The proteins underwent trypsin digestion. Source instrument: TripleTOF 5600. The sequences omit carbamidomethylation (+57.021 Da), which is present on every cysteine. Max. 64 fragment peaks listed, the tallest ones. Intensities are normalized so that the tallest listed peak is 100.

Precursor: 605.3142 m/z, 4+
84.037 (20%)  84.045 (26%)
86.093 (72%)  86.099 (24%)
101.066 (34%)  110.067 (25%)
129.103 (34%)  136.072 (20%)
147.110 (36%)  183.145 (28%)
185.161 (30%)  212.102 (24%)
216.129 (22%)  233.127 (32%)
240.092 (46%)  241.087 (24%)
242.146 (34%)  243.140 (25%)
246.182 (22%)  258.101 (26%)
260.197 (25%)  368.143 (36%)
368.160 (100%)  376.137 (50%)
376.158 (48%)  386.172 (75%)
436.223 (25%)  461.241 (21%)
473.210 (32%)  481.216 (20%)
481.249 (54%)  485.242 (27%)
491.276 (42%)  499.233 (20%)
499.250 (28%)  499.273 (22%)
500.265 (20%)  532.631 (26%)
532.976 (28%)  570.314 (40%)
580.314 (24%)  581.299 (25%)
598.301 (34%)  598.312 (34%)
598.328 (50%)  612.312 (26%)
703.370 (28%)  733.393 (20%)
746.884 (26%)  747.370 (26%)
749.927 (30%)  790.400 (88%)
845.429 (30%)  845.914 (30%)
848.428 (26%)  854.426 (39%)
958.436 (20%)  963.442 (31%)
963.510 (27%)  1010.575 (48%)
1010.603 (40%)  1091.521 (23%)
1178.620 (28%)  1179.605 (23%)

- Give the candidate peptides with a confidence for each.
  EQQIVIQSSGGLSKDDIENMVK
Estimated confidence: very strong, 99%

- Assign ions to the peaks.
  y2 +VK 246.182, y6 733.393, y7 +D 848.428, y8 +D 963.442, y9 +K 1091.521, y14++ 746.884, y15++ +S 790.400, y16++ +Q 854.426, b3 +EQQ 386.172, b4 +I 499.250, b5 +V 598.312, y1-H2O 129.103, y16-NH3++ 845.914, b3-H2O 368.160, b4-H2O 481.249, b5-H2O 580.314, b5-NH3 581.299, immonium E-H2O 84.045, immonium L/I 86.099

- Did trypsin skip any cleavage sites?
  The sequence shows 1: after K14.

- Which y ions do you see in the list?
  y2, y6, y7, y8, y9, y14, y15 and y16.

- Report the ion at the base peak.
  The m/z 368.160 peak is b3-H2O, meaning the first 3 residues (EQQ), charge 1+ after loss of water.

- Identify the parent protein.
  Stress-70 protein, mitochondrial (HSPA9, P38646), residues 542 to 563.